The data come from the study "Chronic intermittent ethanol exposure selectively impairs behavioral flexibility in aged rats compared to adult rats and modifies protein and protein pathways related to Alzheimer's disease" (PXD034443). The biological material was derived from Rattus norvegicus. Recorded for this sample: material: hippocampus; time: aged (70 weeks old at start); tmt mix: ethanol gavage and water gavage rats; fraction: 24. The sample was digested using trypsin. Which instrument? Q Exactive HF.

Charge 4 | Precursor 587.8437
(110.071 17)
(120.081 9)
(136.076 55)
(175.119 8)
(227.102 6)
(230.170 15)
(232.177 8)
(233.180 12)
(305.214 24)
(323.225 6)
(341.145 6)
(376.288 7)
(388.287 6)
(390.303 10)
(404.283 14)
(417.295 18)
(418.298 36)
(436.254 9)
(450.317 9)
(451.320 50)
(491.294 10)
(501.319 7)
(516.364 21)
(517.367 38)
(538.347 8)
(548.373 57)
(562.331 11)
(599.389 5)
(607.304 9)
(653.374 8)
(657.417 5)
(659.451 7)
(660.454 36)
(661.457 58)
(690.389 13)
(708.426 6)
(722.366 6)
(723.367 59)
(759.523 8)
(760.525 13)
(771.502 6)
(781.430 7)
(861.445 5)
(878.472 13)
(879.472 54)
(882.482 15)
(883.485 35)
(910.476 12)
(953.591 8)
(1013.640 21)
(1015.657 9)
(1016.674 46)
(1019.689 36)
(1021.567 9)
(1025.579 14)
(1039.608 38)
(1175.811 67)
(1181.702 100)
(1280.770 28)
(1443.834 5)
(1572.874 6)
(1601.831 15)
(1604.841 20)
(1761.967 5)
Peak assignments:
y1 +K(+304.21): 451.320
y2 +P: 548.373
b3 +(+304.21)-K(+304.21)ES: 953.591
b5 +LD: 1181.702
b6 +V: 1280.770
b7 +Y: 1443.834
b8 +E: 1572.874
imm Y: 136.076
whole tag: 305.214
Candidates:
1) (+304.21)-K(+304.21)ESLDVYELDPK(+304.21)	0.98
Modifications: a TMTpro tag on the N-terminus, a TMTpro tag on K1 and a TMTpro tag on K12 | Molecular formula: C88[13C]21H177N17[15N]6O32 | Calculated mass: 2347.3457 Da | Precursor error: +0.0 ppm | Share of listed intensity explained: 26% | Backbone bonds with an ion: 7 of 11 | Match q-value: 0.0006 | Protein match: Acid ceramidase (Asah1, Q6P7S1) | Measured neutral mass: 2347.346 Da